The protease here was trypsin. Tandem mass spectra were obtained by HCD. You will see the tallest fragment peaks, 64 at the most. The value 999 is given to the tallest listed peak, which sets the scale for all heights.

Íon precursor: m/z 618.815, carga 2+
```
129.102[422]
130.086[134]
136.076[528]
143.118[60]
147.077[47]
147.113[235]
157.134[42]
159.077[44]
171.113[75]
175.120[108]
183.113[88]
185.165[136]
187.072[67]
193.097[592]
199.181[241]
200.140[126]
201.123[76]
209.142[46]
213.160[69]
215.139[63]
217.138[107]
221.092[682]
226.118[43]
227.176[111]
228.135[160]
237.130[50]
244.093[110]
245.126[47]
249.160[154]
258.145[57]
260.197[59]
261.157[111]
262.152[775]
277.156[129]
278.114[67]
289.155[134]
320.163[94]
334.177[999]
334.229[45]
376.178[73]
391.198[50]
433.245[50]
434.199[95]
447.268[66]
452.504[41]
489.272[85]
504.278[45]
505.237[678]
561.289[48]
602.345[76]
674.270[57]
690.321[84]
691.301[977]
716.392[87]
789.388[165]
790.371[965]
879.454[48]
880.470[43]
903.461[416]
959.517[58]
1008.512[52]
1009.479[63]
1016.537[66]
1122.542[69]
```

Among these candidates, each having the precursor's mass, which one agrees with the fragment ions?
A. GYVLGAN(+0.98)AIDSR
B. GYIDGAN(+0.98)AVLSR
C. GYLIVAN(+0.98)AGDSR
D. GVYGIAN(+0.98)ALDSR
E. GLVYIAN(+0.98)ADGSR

C, that is, GYLIVAN(+0.98)AGDSR. The matched b and y ions number 7 for A, 6 for B, 10 for C, 4 for D and 7 for E.

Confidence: 98%
Fragment ions: 136.076 [imm. Y], 143.118 [int(VA-CO)], 159.077 [int(AN(+0.98)-CO)], 171.113 [int(VA)], 175.120 [y(1)], 185.165 [int(IV-CO)], 187.072 [int(AN(+0.98))], 193.097 [a(2)], 199.181 [int(LI-CO)], 213.160 [int(IV)], 221.092 [b(2)], 227.176 [int(LI)], 244.093 [int(N(+0.98)AG)], 245.126 [y(2)-NH3], 249.160 [int(YL-CO)], 262.152 [y(2)], 277.156 [int(YL)], 334.177 [b(3)], 434.199 [y(4)], 505.237 [y(5)], 674.270 [y(7)-NH3], 691.301 [y(7)], 790.371 [y(8)], 903.461 [y(9)], 1016.537 [y(10)]